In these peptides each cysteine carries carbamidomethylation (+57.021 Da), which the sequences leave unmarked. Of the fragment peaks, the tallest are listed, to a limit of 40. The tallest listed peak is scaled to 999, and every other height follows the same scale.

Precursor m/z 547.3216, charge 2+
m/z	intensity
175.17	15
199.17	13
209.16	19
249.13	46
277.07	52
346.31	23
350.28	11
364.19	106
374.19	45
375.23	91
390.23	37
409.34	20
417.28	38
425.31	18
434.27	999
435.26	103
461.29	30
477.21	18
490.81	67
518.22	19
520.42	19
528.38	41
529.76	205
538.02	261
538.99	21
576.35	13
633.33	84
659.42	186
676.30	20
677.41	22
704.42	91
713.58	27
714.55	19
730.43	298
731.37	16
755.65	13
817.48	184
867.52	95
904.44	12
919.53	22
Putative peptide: LLHAIELER
Est. probability: 0.99
Elemental formula: C49H84N14O14 | Monoisotopic mass: 1092.6291 Da | Error: -0.5 ppm | Backbone bonds with an ion: 6 of 8 | Protein match: 6-phosphogluconate dehydrogenase, decarboxylating (NWMN_2201, A0A0H3KID5) | Location: 233-241 | Residues the ladder does not order: I5-E6, L7-E8
Fragment assignments:
434.27 → y7++
730.43 → y6
659.42 → y5
364.19 → b3
867.52 → y7
490.81 → y8++
528.38 → y4-H2O
346.31 → b3-H2O
677.41 → b6
919.53 → b8
209.16 → b2-H2O
731.37 → y6 isotope
175.17 → y1
199.17 → a2

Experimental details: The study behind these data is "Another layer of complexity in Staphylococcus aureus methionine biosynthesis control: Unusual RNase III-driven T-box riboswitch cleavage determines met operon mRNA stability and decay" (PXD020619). This sample is of Staphylococcus aureus subsp. aureus str. Newman origin. Proteins were digested with trypsin. Low-resolution MS/MS; allow 0.5 m/z on fragment masses.